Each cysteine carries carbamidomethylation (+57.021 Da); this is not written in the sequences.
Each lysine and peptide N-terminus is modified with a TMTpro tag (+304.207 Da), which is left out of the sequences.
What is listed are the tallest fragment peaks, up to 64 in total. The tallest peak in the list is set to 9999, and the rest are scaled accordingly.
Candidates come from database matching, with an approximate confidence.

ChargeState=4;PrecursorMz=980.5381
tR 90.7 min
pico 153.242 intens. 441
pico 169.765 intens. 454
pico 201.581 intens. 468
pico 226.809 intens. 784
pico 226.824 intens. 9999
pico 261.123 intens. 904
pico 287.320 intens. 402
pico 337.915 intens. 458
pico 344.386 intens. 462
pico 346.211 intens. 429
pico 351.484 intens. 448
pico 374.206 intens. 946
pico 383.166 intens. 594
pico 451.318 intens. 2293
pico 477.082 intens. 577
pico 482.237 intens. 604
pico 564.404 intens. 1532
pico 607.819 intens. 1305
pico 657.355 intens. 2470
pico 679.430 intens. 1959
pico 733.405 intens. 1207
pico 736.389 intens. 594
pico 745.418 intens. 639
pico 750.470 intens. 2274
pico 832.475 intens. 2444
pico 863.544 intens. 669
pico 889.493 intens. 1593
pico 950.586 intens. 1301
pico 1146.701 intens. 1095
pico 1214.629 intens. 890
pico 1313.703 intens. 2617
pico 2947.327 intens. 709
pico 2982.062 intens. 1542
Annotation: 261.123 -> internal-PY; 374.206 -> internal-PYI; 383.166 -> internal-GPNN; 451.318 -> y(1); 564.404 -> y(2); 679.430 -> y(3); 733.405 -> b(4); 750.470 -> y(4); 832.475 -> b(5); 863.544 -> y(5); 889.493 -> b(6); 950.586 -> y(6); 1146.701 -> y(8); 1214.629 -> b(9); 1313.703 -> b(10)
Proposed peptide: GIEEVGPNNVPYIVATITSNSAGGQPVSLAN(+0.98)LK, 0.90
Formula: C161[13C]14H286N40[15N]4O56 | Bond coverage: 12 of 32 | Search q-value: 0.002

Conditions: Proteolysis: trypsin. Instrument: Orbitrap Fusion Lumos.